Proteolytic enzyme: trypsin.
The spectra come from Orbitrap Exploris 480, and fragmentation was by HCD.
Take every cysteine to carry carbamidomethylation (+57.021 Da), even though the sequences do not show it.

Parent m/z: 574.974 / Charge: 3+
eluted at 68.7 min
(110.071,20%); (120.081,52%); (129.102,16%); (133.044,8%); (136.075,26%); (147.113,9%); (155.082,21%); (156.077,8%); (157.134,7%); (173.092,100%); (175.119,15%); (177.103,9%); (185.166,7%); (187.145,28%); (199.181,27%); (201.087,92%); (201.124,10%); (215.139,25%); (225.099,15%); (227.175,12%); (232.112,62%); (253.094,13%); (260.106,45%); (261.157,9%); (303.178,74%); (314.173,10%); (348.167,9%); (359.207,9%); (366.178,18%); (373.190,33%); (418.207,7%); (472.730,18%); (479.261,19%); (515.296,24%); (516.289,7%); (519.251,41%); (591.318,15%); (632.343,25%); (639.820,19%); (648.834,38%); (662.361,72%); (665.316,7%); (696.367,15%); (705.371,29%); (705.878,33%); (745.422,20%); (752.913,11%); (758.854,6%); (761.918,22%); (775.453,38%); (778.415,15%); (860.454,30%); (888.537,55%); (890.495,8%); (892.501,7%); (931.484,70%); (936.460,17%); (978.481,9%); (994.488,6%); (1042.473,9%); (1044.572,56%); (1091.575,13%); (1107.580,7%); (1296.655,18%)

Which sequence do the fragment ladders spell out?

The precursor has m/z 574.974 and charge 3+, which gives a neutral mass of 1721.900 Da.

From a start of water plus a proton (19.018), the y ions read from the C-terminal end:
y1 175.119: +156.101 = R
y2 303.178: +128.059 = Q
y3 418.207: +115.029 = D
y4 519.251: +101.044 = T
y5 632.343: +113.092 = L/I
y6 745.422: +113.079 = L/I
y7 860.454: +115.032 = D
y8 931.484: +71.030 = A
y9 1044.572: +113.088 = L/I
y11 1296.655: +252.083 = possibly D + H (order not shown)
Interval from the last y ion to the full peptide (MH+): 426.25 = a gap that this step does not resolve

b series, reading in from the N-terminus, initial value a proton (1.007):
b2 201.087: +200.080 = possibly A + E (order not shown)
b3 314.173: +113.086 = L/I
b? 978.481: +664.308 = a gap that this step does not resolve
b? 1091.575: +113.094 = L/I

Joining the ladders at b 314.173 and y 1296.655: 113.09 = L/I

So far the sequence reads [gap 200.080]LL[gap 252.083]LADLLTDQR, with masses in place of the unread parts. L = Leu or Ile.

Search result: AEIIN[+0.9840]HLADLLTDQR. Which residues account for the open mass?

Gap 200.080 -> AE (200.080)
Gap 252.083 -> N[+0.9840]H (252.086)
The peptide's calculated mass is 1721.895 Da.

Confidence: 99%
Interpreted peaks: {"110.071": "imm. H", "173.092": "a2", "175.119": "y1", "187.145": "internal-LT-CO", "199.181": "internal-II-CO", "201.087": "b2", "215.139": "internal-LT", "225.099": "internal-N[+0.9840]H-CO", "227.175": "internal-II", "253.094": "internal-N[+0.9840]H", "303.178": "y2", "314.173": "b3", "366.178": "internal-IN[+0.9840]H", "418.207": "y3", "479.261": "internal-IIN[+0.9840]H", "519.251": "y4", "591.318": "y10^2", "632.343": "y5", "639.820": "y11-H2O^2", "648.834": "y11^2", "696.367": "y12-H2O^2", "705.371": "y12^2", "705.878": "y12^2 isotope", "745.422": "y6", "752.913": "y13-H2O^2", "761.918": "y13^2", "860.454": "y7", "931.484": "y8", "978.481": "b9", "1044.572": "y9", "1091.575": "b10", "1296.655": "y11"}